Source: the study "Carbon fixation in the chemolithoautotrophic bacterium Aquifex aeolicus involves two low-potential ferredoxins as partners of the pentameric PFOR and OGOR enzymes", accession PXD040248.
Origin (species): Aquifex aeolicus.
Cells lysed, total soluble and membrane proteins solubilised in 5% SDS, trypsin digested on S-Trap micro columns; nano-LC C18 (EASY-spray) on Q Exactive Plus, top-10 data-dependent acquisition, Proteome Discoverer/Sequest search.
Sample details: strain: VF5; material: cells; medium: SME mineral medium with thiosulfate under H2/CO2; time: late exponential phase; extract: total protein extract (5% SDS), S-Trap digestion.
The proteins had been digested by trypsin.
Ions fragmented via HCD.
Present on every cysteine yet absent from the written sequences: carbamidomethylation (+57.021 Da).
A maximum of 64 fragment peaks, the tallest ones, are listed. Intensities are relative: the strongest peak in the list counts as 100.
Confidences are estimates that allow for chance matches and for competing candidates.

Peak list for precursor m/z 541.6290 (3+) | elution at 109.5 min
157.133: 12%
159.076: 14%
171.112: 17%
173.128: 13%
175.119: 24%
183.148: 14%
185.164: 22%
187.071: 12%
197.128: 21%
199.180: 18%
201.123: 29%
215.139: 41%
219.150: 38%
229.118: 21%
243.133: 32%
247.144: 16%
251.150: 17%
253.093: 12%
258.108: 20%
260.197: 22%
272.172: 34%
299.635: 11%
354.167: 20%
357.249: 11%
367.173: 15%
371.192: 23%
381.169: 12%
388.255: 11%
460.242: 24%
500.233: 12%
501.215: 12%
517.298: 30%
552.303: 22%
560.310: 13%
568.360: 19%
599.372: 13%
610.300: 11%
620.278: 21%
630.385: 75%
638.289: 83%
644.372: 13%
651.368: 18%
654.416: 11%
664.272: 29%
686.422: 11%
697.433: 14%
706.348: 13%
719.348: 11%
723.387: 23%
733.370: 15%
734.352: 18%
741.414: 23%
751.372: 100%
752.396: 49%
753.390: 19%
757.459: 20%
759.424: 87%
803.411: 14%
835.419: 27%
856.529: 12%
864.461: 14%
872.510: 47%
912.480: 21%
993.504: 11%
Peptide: IHDNTGLLELEQIK
Reliability: confident, 99%
Formula: C71H119N19O24
Explained intensity: 40%
Backbone bonds with an ion: 8 of 13
Taxon: Aquifex aeolicus
Measured neutral mass: 1621.865 Da
Explained peaks: b2 (251.150) | y2 (260.197) | LEQ internal (371.192) | y3 (388.255) | ELEQ internal (500.233) | y4 (517.298) | b6-H2O (620.278) | y5 (630.385) | b6 (638.289) | b7-H2O (733.370) | b7-NH3 (734.352) | y6-H2O (741.414) | b7 (751.372) | y6 (759.424) | b8 (864.461) | y7 (872.510) | b9 (993.504)